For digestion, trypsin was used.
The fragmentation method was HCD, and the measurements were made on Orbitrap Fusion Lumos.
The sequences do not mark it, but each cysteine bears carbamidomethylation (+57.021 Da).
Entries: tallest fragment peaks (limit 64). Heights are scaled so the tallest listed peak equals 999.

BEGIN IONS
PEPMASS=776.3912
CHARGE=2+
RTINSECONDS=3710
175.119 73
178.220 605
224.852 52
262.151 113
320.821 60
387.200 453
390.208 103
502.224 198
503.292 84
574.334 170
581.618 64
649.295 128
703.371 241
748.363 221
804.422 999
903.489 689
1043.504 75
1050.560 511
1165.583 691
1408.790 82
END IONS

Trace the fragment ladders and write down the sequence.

Neutral mass 1550.768 Da (precursor m/z 776.3912, 2+).

y series from the C-terminal end, starting value H2O + H+ (19.018):
y1 175.119: +156.101 = R
y2 262.151: +87.032 = S
y3 390.208: +128.057 = Q
y4 503.292: +113.084 = L/I
y5 574.334: +71.042 = A
y6 703.371: +129.037 = E
y7 804.422: +101.051 = T
y8 903.489: +99.067 = V
y9 1050.560: +147.071 = F
y10 1165.583: +115.023 = D
From the final y ion to the full peptide (MH+): 386.19 = an open gap

b-ion series, N-terminus onward, starting at 1.007 (a proton):
b? 387.200: +386.193 = an open gap
b? 502.224: +115.024 = D
b? 649.295: +147.071 = F
b? 748.363: +99.068 = V

So far the sequence reads (386.193 Da)DFVTEALQSR, with masses in place of the unread parts. Any L could be I.

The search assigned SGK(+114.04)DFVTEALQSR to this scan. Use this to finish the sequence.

SGK(+114.04) accounts for the 386.193 gap (calc. 386.191).
Peptide mass: 1550.769 Da (calculated).

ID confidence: 99%
Labelled peaks:
y1	175.12
y2	262.15
y3	390.21
y4	503.29
y5	574.33
y6	703.37
y7	804.42
y8	903.49
y9	1050.56
y10	1165.58
b3	387.20
b4	502.22
b5	649.30
b6	748.36